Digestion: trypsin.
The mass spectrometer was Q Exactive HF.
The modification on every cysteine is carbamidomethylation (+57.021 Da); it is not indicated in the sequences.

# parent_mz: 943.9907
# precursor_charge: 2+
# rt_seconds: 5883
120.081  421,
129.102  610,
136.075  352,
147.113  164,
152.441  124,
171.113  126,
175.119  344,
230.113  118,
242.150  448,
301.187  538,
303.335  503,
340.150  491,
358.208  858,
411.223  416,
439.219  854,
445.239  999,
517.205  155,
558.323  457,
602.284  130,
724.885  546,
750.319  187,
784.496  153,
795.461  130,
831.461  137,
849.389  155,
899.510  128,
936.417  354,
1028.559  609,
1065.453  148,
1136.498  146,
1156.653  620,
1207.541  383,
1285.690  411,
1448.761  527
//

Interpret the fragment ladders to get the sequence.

Converting the precursor at m/z 943.9907 (2+) to neutral mass gives 1885.967 Da.

We read the y series from the C-terminus, starting from water plus a proton (19.018):
y1 147.113: +128.095 = K
y3 301.187: +154.074 = possibly G + P (order not shown)
y4 358.208: +57.021 = G
y5 445.239: +87.031 = S
y6 558.323: +113.084 = L/I
y8 784.496: +226.173 = perhaps L/I + L/I
y9 899.510: +115.014 = D
y10 1028.559: +129.049 = E
y11 1156.653: +128.094 = K
y12 1285.690: +129.037 = E
y13 1448.761: +163.071 = Y
From the last y ion to the intact peptide (MH+): 438.21 = a gap of unknown composition

From the N-terminus, the b series, with one proton (1.007) as its origin:
b? 340.150: +339.143 = a gap of unknown composition
b? 439.219: +99.069 = V
b? 602.284: +163.065 = Y

Result: {339.143}VYEKED{226.173}LSG{154.074}K, incomplete where a mass is shown. L = Leu or Ile.

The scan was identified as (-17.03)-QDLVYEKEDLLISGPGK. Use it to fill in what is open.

339.143 Da is (-17.03)-QDL, whose residues add up to 339.143.
226.173 Da is LL, whose residues add up to 226.168.
154.074 Da is PG, whose residues add up to 154.074.
Its calculated mass is 1885.967 Da, and the precursor gives 1885.967.

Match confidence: confident
Matched peaks: 445.24 -> y5, 358.21 -> y4, 439.22 -> b4, 1156.65 -> y11, 129.10 -> y1-H2O, 1028.56 -> y10, 724.89 -> y13++, 301.19 -> y3, 1448.76 -> y13, 340.15 -> b3, 558.32 -> y6, 411.22 -> a4, 1285.69 -> y12, 136.08 -> Imm-Y, 147.11 -> y1, 784.50 -> y8, 602.28 -> b5, 899.51 -> y9